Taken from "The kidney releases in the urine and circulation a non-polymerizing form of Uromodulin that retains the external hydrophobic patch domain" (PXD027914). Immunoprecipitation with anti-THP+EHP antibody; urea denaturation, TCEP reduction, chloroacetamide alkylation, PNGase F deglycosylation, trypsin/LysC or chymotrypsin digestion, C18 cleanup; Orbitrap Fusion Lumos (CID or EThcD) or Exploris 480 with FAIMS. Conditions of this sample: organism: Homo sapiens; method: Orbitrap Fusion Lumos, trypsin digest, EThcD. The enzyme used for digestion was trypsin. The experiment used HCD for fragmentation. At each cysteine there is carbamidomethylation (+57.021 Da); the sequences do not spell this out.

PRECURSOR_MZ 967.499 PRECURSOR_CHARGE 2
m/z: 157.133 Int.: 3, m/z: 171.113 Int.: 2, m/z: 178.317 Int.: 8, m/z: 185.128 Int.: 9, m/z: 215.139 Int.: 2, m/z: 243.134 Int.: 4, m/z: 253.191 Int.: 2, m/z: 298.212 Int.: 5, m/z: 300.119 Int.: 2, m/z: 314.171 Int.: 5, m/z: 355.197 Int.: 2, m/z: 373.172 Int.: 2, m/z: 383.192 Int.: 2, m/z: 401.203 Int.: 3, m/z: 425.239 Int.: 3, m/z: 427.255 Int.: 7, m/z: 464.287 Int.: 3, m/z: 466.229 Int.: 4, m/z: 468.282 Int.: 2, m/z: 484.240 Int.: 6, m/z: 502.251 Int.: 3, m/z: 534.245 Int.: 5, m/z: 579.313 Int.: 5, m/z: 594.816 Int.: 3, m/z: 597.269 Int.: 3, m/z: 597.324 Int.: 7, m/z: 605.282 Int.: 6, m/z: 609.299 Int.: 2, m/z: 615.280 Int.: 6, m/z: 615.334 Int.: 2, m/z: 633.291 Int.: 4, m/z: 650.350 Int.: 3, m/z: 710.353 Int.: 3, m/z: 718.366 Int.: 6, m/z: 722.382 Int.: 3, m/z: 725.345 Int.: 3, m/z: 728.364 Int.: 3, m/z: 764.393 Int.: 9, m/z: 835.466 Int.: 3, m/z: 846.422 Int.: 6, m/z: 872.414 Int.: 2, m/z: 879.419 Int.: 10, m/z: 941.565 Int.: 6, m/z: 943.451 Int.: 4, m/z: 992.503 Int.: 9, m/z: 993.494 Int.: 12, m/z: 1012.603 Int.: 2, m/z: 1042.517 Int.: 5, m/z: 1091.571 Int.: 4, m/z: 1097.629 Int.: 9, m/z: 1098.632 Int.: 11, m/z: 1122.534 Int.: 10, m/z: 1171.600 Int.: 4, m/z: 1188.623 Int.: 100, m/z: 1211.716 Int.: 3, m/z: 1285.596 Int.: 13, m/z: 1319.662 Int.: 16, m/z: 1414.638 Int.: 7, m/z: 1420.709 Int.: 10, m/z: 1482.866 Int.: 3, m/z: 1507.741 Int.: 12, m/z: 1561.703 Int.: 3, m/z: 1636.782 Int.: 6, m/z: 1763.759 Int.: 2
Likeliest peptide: IAIESTMPVIDNGEFAVK
Match confidence: 99%
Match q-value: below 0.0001; Order not shown by the fragments: I1-A2, G13-E14, F15-K18
Peak labels:
157.13 a2+
171.11 int(AV)
185.13 b2+
215.14 int(IE-CO)
243.13 int(IE)
298.21 b3+
314.17 int(AIE)
401.20 int(AIES)
425.24 int(PVID)
427.26 b4+
464.29 y4+
594.82 y11++
597.32 b6-H2O+
615.33 b6+
650.35 y6+
728.36 b7-H2O+
764.39 y7+
879.42 y8+
992.50 y9+
1091.57 y10+
1171.60 y11-NH3+
1188.62 y11+
1319.66 y12+
1420.71 y13+
1507.74 y14+
1636.78 y15+